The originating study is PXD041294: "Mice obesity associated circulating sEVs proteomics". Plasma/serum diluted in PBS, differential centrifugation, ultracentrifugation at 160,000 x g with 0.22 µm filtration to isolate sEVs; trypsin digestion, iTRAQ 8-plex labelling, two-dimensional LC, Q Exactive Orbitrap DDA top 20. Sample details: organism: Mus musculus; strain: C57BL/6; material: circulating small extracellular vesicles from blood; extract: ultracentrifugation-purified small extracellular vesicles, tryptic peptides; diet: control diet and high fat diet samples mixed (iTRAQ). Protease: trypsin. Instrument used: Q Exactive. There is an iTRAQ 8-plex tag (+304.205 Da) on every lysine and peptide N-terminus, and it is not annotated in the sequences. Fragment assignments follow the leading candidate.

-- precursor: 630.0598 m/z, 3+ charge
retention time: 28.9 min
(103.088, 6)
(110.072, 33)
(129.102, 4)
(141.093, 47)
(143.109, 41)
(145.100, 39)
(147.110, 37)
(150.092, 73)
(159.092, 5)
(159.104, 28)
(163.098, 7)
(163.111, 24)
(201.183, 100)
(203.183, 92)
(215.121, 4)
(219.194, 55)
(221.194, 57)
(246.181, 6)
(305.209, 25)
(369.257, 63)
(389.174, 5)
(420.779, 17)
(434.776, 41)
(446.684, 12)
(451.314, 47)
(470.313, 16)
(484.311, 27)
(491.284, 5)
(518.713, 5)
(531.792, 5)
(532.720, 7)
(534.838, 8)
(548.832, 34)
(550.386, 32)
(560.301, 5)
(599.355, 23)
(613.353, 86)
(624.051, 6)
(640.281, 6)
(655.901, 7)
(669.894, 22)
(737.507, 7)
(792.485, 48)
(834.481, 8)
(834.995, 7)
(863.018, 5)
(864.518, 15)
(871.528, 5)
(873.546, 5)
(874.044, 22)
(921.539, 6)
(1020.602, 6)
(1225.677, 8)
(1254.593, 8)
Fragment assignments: y1 = 451.31; y2 = 550.39; b1 = 737.51; b1(2+) = 369.26; b2(2+) = 434.78; b3(2+) = 484.31; b4(2+) = 548.83; b5(2+) = 613.35; b6(2+) = 669.89; p-H2O(3+) = 624.05; tag ion = 305.21
Shortlist:
1) KMVEEIVK | very high
PTMs: only the fixed ones
Formula: C64[13C]21H150N19[15N]3O22S
Error: -2.9 ppm
Matched intensity: 30%
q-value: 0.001
Neutral mass: 1887.158 Da
Residues the ladder does not order: none